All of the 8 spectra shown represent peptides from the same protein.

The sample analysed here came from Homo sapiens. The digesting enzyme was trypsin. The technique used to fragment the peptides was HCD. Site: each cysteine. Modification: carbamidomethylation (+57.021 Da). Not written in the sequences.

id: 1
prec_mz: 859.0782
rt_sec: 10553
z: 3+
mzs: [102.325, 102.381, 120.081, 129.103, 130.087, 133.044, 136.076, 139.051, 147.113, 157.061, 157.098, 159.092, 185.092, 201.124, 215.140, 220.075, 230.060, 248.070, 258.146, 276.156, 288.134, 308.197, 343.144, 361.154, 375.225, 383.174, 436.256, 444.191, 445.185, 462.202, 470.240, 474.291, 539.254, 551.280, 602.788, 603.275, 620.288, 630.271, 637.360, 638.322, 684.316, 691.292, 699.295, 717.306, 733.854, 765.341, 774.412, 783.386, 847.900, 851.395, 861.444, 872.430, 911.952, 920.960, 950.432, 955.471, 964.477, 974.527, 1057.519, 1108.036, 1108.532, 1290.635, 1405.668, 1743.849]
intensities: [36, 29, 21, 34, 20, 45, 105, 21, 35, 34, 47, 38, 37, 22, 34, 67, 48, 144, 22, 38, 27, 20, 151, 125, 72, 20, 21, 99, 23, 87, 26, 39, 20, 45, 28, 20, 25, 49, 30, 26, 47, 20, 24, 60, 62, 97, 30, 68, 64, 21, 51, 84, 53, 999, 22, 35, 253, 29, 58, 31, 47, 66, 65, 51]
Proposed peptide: CSLTWSPPLQDGGSDISHYVVEK
Reliability: 99%
Interpreted peaks: y1-18 (129.103); y1-17 (130.087); a1 (133.044); Y immonium (136.076); y1 (147.113); internal-SP-28 (157.098); W immonium (159.092); internal-SP (185.092); internal-SL (201.124); internal-LT (215.140); a2 (220.075); b2-18 (230.060); b2 (248.070); y2-18 (258.146); y2 (276.156); internal-TW (288.134); internal-PPL (308.197); b3-18 (343.144); b3 (361.154); y3 (375.225); internal-PPLQ (436.256); b4-18 (444.191); b4 (462.202); y4 (474.291); internal-PPLQD (551.280); b5-18 (630.271); y5 (637.360); b6-18 (717.306); y6 (774.412); y7 (861.444); y16^2+ (872.430); y17-18^2+ (911.952); y17^2+ (920.960); y18-18^2+ (955.471); y18^2+ (964.477); y8 (974.527); y19^2+ (1057.519); y20^2+ (1108.036); y20^2+ iso1 (1108.532); y12 (1290.635); y13 (1405.668); y16 (1743.849)

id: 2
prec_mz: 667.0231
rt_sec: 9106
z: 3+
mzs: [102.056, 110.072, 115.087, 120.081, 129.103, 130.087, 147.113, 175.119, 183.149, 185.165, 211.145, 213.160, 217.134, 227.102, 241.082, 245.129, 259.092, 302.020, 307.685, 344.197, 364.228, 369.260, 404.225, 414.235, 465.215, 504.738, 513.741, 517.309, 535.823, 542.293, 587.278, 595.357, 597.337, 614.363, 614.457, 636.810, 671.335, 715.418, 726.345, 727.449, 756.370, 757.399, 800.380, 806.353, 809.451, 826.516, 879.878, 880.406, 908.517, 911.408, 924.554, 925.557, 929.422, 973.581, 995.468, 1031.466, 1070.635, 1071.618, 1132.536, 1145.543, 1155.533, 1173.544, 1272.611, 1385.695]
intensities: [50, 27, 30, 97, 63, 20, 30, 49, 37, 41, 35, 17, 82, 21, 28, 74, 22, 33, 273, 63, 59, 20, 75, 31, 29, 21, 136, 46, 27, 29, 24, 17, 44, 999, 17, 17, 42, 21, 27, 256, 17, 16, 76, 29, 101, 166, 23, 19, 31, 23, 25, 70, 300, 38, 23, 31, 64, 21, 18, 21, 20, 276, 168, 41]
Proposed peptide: KGEVQEEEPFVLPLTQR
Reliability: 99%
Interpreted peaks: E immonium (102.056); F immonium (120.081); y1 (175.119); internal-LP-28 (183.149); internal-LP (211.145); internal-PF-28 (217.134); internal-EP (227.102); internal-EE-18 (241.082); internal-PF (245.129); internal-EE (259.092); y5^2+ (307.685); internal-PFV (344.197); y6^2+ (364.228); y3 (404.225); b4 (414.235); b8^2+ (465.215); b9-18^2+ (504.738); b9^2+ (513.741); y4 (517.309); y9^2+ (535.823); b5 (542.293); b10^2+ (587.278); y5-17 (597.337); y5 (614.363); b11^2+ (636.810); b6 (671.335); y6 (727.449); b7 (800.380); y7 (826.516); b8-18 (911.408); b8 (929.422); y8 (973.581); y9 (1070.635); a10 (1145.543); b10-18 (1155.533); b10 (1173.544); b11 (1272.611); b12 (1385.695)
Probable second peptide in the scan: LVRPEVDVM[Oxidation]CTAFHDNEETFLK [z=4] - y1 (147.113); b2 (213.160); b3 (369.260); b5 (595.357); b7 (809.451); b8 (908.517); y8 (995.468); y9 (1132.536)

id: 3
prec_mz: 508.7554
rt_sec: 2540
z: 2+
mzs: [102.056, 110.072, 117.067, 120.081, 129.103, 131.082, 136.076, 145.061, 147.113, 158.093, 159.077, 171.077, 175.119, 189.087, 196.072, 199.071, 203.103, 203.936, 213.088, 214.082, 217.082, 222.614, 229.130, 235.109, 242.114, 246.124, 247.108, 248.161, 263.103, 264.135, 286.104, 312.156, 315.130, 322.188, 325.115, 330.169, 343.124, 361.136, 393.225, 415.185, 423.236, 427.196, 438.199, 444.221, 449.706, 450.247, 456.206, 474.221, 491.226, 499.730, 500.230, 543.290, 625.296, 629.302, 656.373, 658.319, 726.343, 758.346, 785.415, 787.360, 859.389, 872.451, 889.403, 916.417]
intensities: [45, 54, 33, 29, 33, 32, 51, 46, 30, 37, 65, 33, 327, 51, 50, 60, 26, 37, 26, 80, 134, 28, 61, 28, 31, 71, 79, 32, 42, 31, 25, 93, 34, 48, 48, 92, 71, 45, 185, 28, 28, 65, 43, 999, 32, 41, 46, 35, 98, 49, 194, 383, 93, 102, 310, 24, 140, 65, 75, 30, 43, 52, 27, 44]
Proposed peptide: GSSELVPGDR
Reliability: 99%
Interpreted peaks: E immonium (102.056); a2 (117.067); b2 (145.061); y1-17 (158.093); y1 (175.119); internal-SE-28 (189.087); internal-SE-18 (199.071); b3-18 (214.082); internal-SE (217.082); internal-SEL-18 (312.156); internal-SEL (330.169); b4-18 (343.124); b4 (361.136); y4-17 (427.196); y4 (444.221); b5-18 (456.206); b5 (474.221); y5 (543.290); y6 (656.373); y7 (785.415); y8 (872.451)
Probable second peptide in the scan: QYTDSTFR [z=2] - y2 (322.188); y3 (423.236); y5 (625.296); y6 (726.343); y7 (889.403)

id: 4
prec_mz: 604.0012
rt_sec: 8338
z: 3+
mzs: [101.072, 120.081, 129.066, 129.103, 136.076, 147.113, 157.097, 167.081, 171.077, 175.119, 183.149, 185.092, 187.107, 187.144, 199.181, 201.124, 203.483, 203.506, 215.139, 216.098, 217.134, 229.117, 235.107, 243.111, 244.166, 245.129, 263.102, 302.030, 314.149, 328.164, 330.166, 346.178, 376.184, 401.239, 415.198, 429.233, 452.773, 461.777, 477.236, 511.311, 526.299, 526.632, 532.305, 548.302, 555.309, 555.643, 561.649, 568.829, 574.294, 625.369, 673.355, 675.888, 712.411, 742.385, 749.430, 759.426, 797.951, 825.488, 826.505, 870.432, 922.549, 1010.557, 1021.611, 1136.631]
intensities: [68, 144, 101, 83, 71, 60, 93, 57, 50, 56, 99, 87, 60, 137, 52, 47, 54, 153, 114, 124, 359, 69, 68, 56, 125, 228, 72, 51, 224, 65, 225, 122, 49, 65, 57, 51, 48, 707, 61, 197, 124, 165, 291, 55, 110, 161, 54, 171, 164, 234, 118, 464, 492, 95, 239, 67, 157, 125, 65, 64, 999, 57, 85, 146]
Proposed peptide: AGSPFTIDVPISGRPAPK
Reliability: 99%
Interpreted peaks: a2 (101.072); F immonium (120.081); b2 (129.066); y1-18 (129.103); y1 (147.113); internal-SP-28 (157.097); internal-SP-18 (167.081); internal-SP (185.092); internal-TI-28 (187.144); internal-IS (201.124); internal-TI (215.139); b3 (216.098); internal-PF-28 (217.134); internal-ID (229.117); y2 (244.166); internal-PF (245.129); internal-PFT-18 (328.164); internal-TID (330.166); internal-PFT (346.178); internal-TIDV (429.233); y9-18^2+ (452.773); y9^2+ (461.777); internal-FTID (477.236); y10^2+ (511.311); y15^3+ (532.305); y11^2+ (568.829); y6 (625.369); internal-PFTIDV (673.355); y13^2+ (675.888); y7 (712.411); y14^2+ (749.430); y15^2+ (797.951); y8 (825.488); b9-18 (870.432); y9 (922.549); y10 (1021.611); y11 (1136.631)

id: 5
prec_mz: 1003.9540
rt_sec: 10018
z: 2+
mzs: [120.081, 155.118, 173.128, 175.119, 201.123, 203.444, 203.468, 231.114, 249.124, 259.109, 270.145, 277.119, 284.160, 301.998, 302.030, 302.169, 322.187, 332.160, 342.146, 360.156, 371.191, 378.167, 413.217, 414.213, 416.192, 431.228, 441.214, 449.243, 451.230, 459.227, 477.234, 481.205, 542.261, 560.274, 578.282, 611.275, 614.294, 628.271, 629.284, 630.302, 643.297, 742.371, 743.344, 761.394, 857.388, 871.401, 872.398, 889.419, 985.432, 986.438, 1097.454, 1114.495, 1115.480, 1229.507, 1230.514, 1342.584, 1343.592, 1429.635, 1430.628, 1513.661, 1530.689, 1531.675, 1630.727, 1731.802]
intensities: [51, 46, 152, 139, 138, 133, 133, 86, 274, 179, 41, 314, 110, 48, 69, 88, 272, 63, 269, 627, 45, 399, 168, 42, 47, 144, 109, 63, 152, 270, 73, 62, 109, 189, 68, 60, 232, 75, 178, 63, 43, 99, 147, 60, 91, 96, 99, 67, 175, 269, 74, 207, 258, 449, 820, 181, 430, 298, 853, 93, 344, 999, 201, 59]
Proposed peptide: EFTVTSLDENQEYEFR
Reliability: 99%
Interpreted peaks: F immonium (120.081); internal-TV-28 (173.128); y1 (175.119); internal-TV (201.123); a2 (249.124); b2-18 (259.109); b2 (277.119); internal-TVT-18 (284.160); internal-TVT (302.169); y2 (322.187); b3-18 (360.156); b3 (378.167); a4 (449.243); y3 (451.230); b4-18 (459.227); b4 (477.234); b5-18 (560.274); b5 (578.282); y4 (614.294); y5 (743.344); y14-17^2+ (857.388); y6 (871.401); y6 iso1 (872.398); y7 (985.432); y8-17 (1097.454); y9 (1229.507); y10 (1342.584); y11 (1429.635); y12-17 (1513.661); y12 (1530.689)

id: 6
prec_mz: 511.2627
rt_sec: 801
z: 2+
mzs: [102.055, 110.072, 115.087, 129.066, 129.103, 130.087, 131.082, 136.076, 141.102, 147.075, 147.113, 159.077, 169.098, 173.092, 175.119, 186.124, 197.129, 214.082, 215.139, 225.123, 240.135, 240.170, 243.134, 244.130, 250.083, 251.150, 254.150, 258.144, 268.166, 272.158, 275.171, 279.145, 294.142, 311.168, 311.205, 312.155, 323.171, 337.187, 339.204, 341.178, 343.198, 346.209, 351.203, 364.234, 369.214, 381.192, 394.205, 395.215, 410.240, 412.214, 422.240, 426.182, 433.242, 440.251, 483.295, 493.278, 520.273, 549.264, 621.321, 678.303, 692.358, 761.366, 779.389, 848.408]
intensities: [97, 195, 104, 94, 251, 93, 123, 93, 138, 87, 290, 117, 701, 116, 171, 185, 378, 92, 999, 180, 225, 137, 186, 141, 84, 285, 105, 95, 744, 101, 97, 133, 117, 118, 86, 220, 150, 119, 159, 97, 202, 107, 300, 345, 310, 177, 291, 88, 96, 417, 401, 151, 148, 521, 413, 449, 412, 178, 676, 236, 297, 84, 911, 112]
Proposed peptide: ELSATSSAQK
Reliability: 99%
Interpreted peaks: a1 (102.055); y1-18 (129.103); y1-17 (130.087); y1 (147.113); a2 (215.139); b2-18 (225.123); b2 (243.134); y2-17 (258.144); y2 (275.171); y6^2+ (311.168); b3-18 (312.155); y3 (346.209); y8-18^2+ (381.192); y4 (433.242); y5 (520.273); y6 (621.321); y7 (692.358); y8 (779.389)

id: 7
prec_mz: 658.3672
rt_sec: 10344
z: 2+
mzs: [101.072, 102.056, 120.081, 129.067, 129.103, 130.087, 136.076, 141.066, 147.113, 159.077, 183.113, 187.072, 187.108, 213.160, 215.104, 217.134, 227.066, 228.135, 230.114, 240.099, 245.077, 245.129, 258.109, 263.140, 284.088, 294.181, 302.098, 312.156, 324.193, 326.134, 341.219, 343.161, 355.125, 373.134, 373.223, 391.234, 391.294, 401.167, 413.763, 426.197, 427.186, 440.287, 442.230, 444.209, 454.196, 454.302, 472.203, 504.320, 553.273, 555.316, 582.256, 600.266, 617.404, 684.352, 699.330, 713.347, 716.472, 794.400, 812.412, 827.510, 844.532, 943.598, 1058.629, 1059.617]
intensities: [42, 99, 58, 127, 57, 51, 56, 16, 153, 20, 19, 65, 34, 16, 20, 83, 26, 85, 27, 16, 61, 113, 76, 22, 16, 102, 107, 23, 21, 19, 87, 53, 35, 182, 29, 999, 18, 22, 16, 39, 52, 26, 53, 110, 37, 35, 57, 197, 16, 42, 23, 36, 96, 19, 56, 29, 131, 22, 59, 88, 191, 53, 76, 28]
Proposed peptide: AGEDVQVLIPFK
Reliability: 99%
Interpreted peaks: a2 (101.072); E immonium (102.056); F immonium (120.081); b2 (129.067); y1-18 (129.103); y1-17 (130.087); y1 (147.113); internal-GE-28 (159.077); internal-GE (187.072); internal-DV-28 (187.108); internal-VL (213.160); internal-DV (215.104); internal-PF-28 (217.134); internal-ED-18 (227.066); internal-VQ (228.135); a3 (230.114); b3-18 (240.099); internal-ED (245.077); internal-PF (245.129); b3 (258.109); internal-GED-18 (284.088); y2 (294.181); internal-GED (302.098); internal-QVL (341.219); internal-DVQ (343.161); b4-18 (355.125); b4 (373.134); y3-18 (373.223); y3 (391.234); internal-GEDV (401.167); internal-VQVL (440.287); internal-DVQV (442.230); a5 (444.209); b5-18 (454.196); internal-QVLI (454.302); b5 (472.203); y4 (504.320); b6-18 (582.256); b6 (600.266); y5 (617.404); b7 (699.330); y6 (716.472); b8-18 (794.400); b8 (812.412); y7-17 (827.510); y7 (844.532); y8 (943.598); y9 (1058.629)

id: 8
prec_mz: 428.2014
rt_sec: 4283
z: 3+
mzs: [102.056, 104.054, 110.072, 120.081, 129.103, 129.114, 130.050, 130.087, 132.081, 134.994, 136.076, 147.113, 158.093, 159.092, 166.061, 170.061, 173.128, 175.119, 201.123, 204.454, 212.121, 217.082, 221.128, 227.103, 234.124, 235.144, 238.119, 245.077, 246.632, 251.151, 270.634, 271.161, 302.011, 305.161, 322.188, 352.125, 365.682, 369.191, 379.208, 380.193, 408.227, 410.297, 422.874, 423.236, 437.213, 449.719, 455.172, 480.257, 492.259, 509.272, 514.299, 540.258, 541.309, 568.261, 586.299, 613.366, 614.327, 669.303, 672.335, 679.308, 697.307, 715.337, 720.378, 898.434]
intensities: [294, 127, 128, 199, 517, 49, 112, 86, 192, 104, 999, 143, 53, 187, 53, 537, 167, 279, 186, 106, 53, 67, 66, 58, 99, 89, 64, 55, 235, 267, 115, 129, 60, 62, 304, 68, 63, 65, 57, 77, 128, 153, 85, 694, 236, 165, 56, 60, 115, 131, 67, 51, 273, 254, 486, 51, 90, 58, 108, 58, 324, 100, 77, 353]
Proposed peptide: LHEGMEYTFR
Reliability: 99%
Interpreted peaks: E immonium (102.056); M immonium (104.054); H immonium (110.072); F immonium (120.081); R immonium (129.114); Y immonium (136.076); y1-17 (158.093); y1 (175.119); y3^2+ (212.121); b2 (251.151); y2-17 (305.161); y2 (322.188); b3 (380.193); y3 (423.236); b4 (437.213); internal-HEGM (455.172); a5 (540.258); b5 (568.261); y4 (586.299); y5 (715.337)

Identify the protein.
Titin (TTN, Q8WZ42).